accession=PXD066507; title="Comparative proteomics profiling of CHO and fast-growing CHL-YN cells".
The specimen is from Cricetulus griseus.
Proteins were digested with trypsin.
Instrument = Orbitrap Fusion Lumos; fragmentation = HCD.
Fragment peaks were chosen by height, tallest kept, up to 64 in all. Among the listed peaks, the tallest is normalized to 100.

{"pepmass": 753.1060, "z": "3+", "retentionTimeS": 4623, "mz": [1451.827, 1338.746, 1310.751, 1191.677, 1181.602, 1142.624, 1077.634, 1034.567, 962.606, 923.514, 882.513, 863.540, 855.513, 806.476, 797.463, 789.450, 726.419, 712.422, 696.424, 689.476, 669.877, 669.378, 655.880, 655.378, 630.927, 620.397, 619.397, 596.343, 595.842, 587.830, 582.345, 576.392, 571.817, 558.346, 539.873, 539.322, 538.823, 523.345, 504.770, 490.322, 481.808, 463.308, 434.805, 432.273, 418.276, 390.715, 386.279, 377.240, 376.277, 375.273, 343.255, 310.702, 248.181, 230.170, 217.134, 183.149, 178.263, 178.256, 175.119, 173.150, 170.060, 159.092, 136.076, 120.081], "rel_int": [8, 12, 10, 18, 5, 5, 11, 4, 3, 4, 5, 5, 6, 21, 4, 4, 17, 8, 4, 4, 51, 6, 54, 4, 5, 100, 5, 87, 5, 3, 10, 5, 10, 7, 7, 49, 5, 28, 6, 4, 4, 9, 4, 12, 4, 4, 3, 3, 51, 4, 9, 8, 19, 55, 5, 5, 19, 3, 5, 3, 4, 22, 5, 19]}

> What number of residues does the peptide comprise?
The peptide is 12 residues long.

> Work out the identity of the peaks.
376.277 = y1 | 523.345 = y2 | 620.397 = y3 | 310.702 = y3^2+ | 806.476 = y4 | 377.240 = b1 | 863.540 = b3 | 432.273 = b3^2+ | 962.606 = b4 | 481.808 = b4^2+ | 1077.634 = b5 | 539.322 = b5^2+ | 1191.677 = b6 | 596.343 = b6^2+ | 1338.746 = b7 | 669.877 = b7^2+ | 1451.827 = b8 | 726.419 = b8^2+ | 789.450 = y4-NH3 | 587.830 = b6-NH3^2+ | 1310.751 = a7 | 120.081 = imm F | 159.092 = imm W | 230.170 = intact tag

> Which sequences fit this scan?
{"[TMT6plex]-FK[TMT6plex]EVN[Deamidated]NFLWPFK[TMT6plex]": 0.98}

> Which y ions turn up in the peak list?
y1, y2, y3 and y4.

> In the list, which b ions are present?
b1, b3, b4, b5, b6, b7 and b8.

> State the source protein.
Large ribosomal subunit protein uL30 (Rpl7, A0A8C2QMC9), residues 201 to 212; number of other genes with the same peptide: 1.